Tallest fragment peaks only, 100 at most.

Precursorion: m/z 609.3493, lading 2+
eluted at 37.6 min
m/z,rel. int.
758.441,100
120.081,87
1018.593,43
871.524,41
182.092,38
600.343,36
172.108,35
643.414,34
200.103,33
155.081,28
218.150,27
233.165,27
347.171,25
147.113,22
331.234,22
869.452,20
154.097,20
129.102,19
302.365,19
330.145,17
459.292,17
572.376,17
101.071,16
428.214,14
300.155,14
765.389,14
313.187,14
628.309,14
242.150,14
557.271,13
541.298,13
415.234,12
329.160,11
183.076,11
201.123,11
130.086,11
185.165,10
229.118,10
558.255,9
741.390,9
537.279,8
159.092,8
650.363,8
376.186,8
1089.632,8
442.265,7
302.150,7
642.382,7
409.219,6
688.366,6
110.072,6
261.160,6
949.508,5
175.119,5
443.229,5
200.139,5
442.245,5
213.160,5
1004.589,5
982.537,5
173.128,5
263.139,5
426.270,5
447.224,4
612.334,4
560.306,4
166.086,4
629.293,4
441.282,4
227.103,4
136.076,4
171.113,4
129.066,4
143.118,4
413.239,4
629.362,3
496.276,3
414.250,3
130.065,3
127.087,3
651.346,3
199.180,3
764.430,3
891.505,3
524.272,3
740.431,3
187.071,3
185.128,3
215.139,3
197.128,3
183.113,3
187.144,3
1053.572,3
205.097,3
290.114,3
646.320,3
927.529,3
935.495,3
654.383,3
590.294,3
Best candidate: QAFIDALQIAK (confidence 99%)
Mods: none | Calculated mass: 1216.6816 Da | Backbone bonds with an ion: 10 of 10 | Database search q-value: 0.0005 | Observed mass: 1216.684 Da
Peak annotations:
* 758.441 = y7
* 120.081 = F immonium
* 1018.593 = y9
* 871.524 = y8
* 182.092 = b2-H2O
* 600.343 = p-H2O^2
* 172.108 = a2
* 643.414 = y6
* 200.103 = b2
* 218.150 = y2
* 233.165 = FI-CO internal
* 347.171 = b3
* 147.113 = y1
* 331.234 = y3
* 869.452 = b8-H2O
* 129.102 = y1-H2O
* 330.145 = b3-NH3
* 459.292 = y4
* 572.376 = y5
* 101.071 = a1
* 428.214 = DALQ internal
* 300.155 = IDA internal
* 313.187 = ALQ internal
* 628.309 = b6-H2O
* 242.150 = LQ internal
* 557.271 = b5-H2O
* 329.160 = b3-H2O
* 183.076 = b2-NH3
* 201.123 = y2-NH3
* 130.086 = y1-NH3
* 229.118 = ID internal
* 558.255 = b5-NH3
* 741.390 = b7-H2O
* 376.186 = FID internal
* 1089.632 = y10
* 442.265 = y4-NH3
* 261.160 = FI internal
* 443.229 = b4-NH3
* 200.139 = y2-H2O
* 442.245 = b4-H2O
* 982.537 = b9-H2O
* 426.270 = ALQI internal
* 447.224 = AFID internal
* 629.293 = b6-NH3
* 441.282 = y4-H2O
* 413.239 = IDAL internal
* 740.431 = y7-H2O
* 187.071 = DA internal
* 185.128 = AL internal
* 1053.572 = b10-H2O
* 646.320 = b6

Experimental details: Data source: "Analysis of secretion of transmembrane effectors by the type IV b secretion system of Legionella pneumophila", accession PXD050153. Organism: Legionella pneumophila. The sample was digested using trypsin. Instrument used: Q Exactive. Fragmentation used: HCD.